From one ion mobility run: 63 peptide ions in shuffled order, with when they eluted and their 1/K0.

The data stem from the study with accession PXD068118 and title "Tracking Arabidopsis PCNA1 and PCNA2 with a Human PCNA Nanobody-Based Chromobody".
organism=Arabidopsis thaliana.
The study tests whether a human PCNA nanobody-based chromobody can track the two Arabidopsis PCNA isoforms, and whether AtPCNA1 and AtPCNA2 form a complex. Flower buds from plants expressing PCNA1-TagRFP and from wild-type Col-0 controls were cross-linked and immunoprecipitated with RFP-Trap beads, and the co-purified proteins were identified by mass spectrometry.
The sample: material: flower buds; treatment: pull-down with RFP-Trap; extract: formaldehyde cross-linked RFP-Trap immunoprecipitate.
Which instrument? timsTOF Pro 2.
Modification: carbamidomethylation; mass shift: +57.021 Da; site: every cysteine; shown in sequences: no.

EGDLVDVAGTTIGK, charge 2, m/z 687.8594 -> 1/K0 0.971, RT 43.5 min
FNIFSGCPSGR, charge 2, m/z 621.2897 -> 1/K0 0.903, RT 44.3 min
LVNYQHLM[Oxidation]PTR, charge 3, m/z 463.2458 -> 1/K0 0.811, RT 21.3 min
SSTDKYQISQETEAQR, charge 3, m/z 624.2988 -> 1/K0 0.816, RT 14.1 min
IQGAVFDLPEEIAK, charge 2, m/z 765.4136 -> 1/K0 1.042, RT 66.2 min
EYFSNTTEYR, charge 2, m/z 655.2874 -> 1/K0 0.933, RT 21.8 min
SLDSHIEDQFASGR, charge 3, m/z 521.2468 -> 1/K0 0.796, RT 30.1 min
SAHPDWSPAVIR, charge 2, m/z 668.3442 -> 1/K0 0.953, RT 32.8 min
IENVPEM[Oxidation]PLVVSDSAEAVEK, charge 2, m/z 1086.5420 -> 1/K0 1.212, RT 46.2 min
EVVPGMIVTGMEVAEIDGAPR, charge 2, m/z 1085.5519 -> 1/K0 1.203, RT 72.8 min
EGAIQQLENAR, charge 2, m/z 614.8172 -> 1/K0 0.901, RT 27.6 min
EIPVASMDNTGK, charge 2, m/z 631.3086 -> 1/K0 0.912, RT 25.0 min
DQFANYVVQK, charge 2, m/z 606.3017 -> 1/K0 0.903, RT 29.4 min
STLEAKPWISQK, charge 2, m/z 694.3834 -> 1/K0 1.035, RT 27.5 min
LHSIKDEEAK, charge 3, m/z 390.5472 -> 1/K0 0.769, RT 19.3 min
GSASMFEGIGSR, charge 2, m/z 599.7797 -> 1/K0 0.886, RT 35.3 min
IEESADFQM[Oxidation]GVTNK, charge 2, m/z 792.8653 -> 1/K0 1.000, RT 21.3 min
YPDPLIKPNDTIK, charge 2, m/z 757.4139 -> 1/K0 1.042, RT 36.8 min
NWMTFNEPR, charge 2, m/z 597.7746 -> 1/K0 0.874, RT 44.1 min
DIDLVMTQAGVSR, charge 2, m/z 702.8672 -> 1/K0 0.966, RT 48.1 min
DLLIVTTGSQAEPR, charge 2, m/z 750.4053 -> 1/K0 1.012, RT 46.0 min
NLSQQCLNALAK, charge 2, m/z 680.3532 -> 1/K0 0.969, RT 32.5 min
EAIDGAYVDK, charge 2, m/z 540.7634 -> 1/K0 0.865, RT 19.2 min
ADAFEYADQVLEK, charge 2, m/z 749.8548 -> 1/K0 1.019, RT 56.2 min
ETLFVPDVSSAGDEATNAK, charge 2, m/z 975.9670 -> 1/K0 1.145, RT 49.0 min
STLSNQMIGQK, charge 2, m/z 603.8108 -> 1/K0 0.901, RT 20.6 min
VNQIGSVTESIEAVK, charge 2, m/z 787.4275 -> 1/K0 1.062, RT 46.3 min
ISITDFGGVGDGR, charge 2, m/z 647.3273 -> 1/K0 0.923, RT 48.8 min
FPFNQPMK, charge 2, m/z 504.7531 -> 1/K0 0.832, RT 37.0 min
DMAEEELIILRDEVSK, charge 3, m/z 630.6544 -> 1/K0 0.887, RT 67.4 min
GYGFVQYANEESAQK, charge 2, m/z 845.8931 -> 1/K0 1.059, RT 33.5 min
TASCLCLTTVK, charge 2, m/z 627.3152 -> 1/K0 0.902, RT 31.4 min
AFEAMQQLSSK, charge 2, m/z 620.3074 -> 1/K0 0.923, RT 32.0 min
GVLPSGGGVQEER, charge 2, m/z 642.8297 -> 1/K0 0.926, RT 21.6 min
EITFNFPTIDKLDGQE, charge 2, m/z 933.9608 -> 1/K0 1.130, RT 71.2 min
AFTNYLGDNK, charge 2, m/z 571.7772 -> 1/K0 0.909, RT 29.0 min
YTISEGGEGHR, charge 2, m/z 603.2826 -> 1/K0 0.905, RT 13.8 min
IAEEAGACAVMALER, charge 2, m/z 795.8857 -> 1/K0 1.029, RT 46.1 min
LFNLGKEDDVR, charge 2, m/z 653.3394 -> 1/K0 0.996, RT 32.5 min
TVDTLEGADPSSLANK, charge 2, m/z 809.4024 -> 1/K0 1.041, RT 31.6 min
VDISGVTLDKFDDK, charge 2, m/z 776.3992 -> 1/K0 1.068, RT 45.9 min
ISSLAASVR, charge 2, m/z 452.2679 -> 1/K0 0.792, RT 21.9 min
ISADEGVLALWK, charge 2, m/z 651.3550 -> 1/K0 0.945, RT 67.6 min
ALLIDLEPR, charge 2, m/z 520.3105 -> 1/K0 0.864, RT 59.1 min
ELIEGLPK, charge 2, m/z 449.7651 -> 1/K0 0.802, RT 37.2 min
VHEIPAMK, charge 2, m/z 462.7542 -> 1/K0 0.802, RT 17.9 min
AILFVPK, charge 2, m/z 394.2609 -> 1/K0 0.768, RT 45.5 min
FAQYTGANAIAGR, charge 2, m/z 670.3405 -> 1/K0 0.945, RT 25.4 min
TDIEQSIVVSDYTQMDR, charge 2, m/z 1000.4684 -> 1/K0 1.163, RT 51.8 min
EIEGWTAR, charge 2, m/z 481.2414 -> 1/K0 0.818, RT 23.9 min
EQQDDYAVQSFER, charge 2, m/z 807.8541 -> 1/K0 1.016, RT 28.0 min
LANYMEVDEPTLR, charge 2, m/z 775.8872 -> 1/K0 1.024, RT 45.0 min
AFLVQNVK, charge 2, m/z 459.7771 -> 1/K0 0.809, RT 31.5 min
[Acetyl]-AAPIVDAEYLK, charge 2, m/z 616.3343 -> 1/K0 0.958, RT 60.5 min
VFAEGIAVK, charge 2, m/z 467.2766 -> 1/K0 0.822, RT 32.1 min
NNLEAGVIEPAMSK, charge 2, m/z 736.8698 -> 1/K0 0.961, RT 37.7 min
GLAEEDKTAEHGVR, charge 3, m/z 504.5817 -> 1/K0 0.812, RT 12.3 min
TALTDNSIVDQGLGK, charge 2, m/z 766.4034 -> 1/K0 1.024, RT 40.7 min
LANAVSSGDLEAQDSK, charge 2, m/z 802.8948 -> 1/K0 1.024, RT 20.1 min
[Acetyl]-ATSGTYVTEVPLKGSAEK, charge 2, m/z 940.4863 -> 1/K0 1.200, RT 38.9 min
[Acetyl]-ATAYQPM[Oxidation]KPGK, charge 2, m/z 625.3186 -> 1/K0 0.928, RT 14.4 min
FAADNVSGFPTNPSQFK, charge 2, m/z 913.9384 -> 1/K0 1.100, RT 49.8 min
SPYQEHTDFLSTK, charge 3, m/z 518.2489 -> 1/K0 0.796, RT 25.8 min